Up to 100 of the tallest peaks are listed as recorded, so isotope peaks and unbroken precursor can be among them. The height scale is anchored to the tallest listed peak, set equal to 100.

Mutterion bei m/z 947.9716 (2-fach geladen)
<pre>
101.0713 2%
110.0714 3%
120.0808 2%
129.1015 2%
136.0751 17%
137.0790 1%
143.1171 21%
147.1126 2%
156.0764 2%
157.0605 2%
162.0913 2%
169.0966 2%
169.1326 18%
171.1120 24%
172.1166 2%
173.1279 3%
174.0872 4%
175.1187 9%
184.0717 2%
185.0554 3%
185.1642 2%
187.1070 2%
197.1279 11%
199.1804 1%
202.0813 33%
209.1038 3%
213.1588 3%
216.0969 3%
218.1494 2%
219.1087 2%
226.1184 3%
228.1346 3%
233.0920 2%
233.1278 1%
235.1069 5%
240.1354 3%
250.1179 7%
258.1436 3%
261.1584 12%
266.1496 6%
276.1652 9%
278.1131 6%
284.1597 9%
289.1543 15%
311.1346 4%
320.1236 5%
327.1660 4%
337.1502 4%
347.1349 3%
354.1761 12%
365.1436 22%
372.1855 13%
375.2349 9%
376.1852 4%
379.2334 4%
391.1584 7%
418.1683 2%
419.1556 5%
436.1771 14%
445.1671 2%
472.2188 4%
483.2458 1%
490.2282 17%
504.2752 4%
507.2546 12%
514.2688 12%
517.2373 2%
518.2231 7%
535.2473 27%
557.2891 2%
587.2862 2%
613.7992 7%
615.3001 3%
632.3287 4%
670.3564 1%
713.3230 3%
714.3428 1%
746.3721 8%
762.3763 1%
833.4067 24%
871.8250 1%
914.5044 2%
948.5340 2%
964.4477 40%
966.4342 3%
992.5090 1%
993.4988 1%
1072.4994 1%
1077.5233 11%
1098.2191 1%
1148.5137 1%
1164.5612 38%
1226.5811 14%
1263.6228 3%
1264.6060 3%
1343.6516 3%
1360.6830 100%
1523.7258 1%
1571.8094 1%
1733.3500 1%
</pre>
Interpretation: AVSNYPVSIMSNQEVTR
Confidence: 0.99
Mods: none
Chemical formula: C80H131N23O28S
Precursor mass error: +1.7 ppm
Intensity explained: 71%
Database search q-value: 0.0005
Observed mass: 1893.929 Da
Fragment ions:
175.1187: y1
276.1652: y2
375.2349: y3
504.2752: y4
632.3287: y5
746.3721: y6
833.4067: y7
964.4477: y8
1077.5233: y9
1164.5612: y10
1263.6228: y11
1360.6830: y12
762.3763: y13++
171.1120: b2
258.1436: b3
372.1855: b4
535.2473: b5
615.3001: y5-NH3
1343.6516: y12-NH3
240.1354: b3-H2O
354.1761: b4-H2O
517.2373: b5-H2O
518.2231: b5-NH3
714.3428: b7-NH3
143.1171: a2
507.2546: a5
169.0966: int. VS-H2O
169.1326: int. PV-CO
174.0872: int. SN-CO
184.0717: int. SN-H2O
187.1070: int. VS
197.1279: int. PV
202.0813: int. SN
250.1179: int. NY-CO
266.1496: int. PVS-H2O
278.1131: int. NY
284.1597: int. PVS
347.1349: int. SNY-H2O
365.1436: int. SNY
101.0713: imm(Q)
136.0751: imm(Y)
137.0790: imm(Y) M+1
172.1166: b2 M+1

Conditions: The peptides come from proteins digested with trypsin. The instrument in this experiment was Q Exactive. Fragments with a clear isotope pattern were recalculated as singly charged ions.